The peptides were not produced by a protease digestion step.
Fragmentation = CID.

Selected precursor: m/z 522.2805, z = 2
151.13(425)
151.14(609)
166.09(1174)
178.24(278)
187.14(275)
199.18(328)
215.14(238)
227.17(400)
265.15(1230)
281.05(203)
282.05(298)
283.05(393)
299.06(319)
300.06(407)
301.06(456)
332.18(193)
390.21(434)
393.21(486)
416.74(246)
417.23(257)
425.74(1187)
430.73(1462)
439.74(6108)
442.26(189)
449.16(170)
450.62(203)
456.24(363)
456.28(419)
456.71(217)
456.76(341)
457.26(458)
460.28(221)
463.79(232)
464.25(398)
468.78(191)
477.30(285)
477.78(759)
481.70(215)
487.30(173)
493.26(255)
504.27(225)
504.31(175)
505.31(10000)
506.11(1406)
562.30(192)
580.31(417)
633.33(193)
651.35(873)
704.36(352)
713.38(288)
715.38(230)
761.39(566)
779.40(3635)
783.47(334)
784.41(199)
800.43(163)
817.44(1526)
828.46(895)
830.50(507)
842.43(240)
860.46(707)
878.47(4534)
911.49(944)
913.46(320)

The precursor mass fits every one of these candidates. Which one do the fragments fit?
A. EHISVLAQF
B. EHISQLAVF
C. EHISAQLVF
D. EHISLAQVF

Answer: D

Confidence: 99%
Annotation: 439.74 b8²⁺ | 878.47 b8 | 779.40 b7 | 430.73 b8-H2O²⁺ | 265.15 y2 | 166.09 y1 | 651.35 b6 | 860.46 b8-H2O | 761.39 b7-H2O | 393.21 y3 | 390.21 b7²⁺ | 580.31 b5 | 464.25 y4 | 633.33 b6-H2O | 562.30 b5-H2O
Further peaks fit a co-eluting peptide: TLQEQIEAI [z=2] - 215.14 b2 | 332.18 y3 | 713.38 b6 | 842.43 b7 | 913.46 b8